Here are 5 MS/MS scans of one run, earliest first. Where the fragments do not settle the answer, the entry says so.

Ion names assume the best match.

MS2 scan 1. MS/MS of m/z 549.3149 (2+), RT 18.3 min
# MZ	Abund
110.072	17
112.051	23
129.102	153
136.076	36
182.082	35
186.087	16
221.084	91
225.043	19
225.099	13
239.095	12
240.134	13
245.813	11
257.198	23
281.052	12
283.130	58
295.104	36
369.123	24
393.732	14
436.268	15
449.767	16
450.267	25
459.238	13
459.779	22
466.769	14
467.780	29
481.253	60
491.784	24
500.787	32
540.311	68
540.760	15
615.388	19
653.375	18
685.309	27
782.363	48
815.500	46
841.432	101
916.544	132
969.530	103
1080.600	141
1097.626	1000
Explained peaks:
182.08 y(1) +Y
283.13 y(2) +T
841.43 y(7)
969.53 y(8) +K
257.20 b(2) +KK
615.39 b(5) +TEK
815.50 b(7) +SL
916.54 b(8) +T
449.77 b(8)-H2O^2+
450.27 b(8)-NH3^2+
540.31 precursor-H2O^2+
1097.63 precursor
136.08 imm Y
Proposed peptide: KKTEKSLTY - high, 98%

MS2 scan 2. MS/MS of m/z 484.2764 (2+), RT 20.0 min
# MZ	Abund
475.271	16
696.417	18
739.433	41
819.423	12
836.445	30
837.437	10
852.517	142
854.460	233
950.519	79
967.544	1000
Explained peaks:
696.42 y(6)
852.52 y(7) +R
836.45 b(7)
819.42 b(7)-NH3
475.27 precursor-H2O^2+
967.54 precursor
Proposed peptide: DRAIHSRL - fairly high, 90%

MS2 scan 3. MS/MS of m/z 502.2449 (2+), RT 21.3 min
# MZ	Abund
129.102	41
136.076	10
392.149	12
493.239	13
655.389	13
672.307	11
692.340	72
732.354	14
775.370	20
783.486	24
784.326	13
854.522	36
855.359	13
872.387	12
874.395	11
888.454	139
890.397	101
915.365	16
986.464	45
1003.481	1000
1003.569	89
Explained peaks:
732.35 y(6)
888.45 y(7) +R
672.31 b(5)
872.39 b(7) +EA
784.33 b(6)-NH3
855.36 b(7)-NH3
493.24 precursor-H2O^2+
1003.48 precursor
Proposed peptide: DREDREAL - fairly high, 90%

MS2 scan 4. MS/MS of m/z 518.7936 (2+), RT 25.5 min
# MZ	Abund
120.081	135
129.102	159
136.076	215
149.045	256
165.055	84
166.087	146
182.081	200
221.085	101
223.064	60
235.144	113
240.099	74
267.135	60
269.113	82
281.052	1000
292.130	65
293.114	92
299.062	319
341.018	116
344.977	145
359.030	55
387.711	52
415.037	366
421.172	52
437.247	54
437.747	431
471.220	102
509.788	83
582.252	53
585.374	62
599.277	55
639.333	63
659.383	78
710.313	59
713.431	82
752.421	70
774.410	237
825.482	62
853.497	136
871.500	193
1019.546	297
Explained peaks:
166.09 y(1) +F
267.14 y(2) +T
585.37 b(5)
713.43 b(6) +Q
871.50 b(8) +GT
235.14 b(4)-NH3^2+
853.50 b(8)-H2O
509.79 precursor-H2O^2+
120.08 imm F
Proposed peptide: KKQTVQGTF - high, 99%

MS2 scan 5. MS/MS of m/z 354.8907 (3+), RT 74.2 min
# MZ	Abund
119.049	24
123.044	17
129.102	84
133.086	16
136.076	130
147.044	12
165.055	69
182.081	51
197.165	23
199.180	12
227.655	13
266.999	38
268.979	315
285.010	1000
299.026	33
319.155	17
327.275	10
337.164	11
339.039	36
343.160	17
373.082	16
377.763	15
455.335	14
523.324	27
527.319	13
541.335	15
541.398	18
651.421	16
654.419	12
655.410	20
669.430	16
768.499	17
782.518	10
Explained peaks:
182.08 y(1) +Y
527.32 b(5)
655.41 b(6) +K
768.50 b(7) +L
136.08 imm Y
Proposed peptide: VKDALKLLY - low, 60%; or VKEVAKIIY - very low, 30%

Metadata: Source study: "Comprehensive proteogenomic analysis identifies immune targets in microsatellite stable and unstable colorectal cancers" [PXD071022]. Biological source: Homo sapiens. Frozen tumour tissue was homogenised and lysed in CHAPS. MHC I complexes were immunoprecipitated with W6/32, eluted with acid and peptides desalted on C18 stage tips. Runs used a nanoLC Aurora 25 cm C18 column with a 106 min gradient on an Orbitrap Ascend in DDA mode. Sample details: material: primary tumor tissue (colon); clinical group: colorectal adenocarcinoma; extract: HLA class I peptides (W6/32 immunoprecipitation). Data were acquired on peptides that had not been treated with a protease. Instrument: Orbitrap Ascend.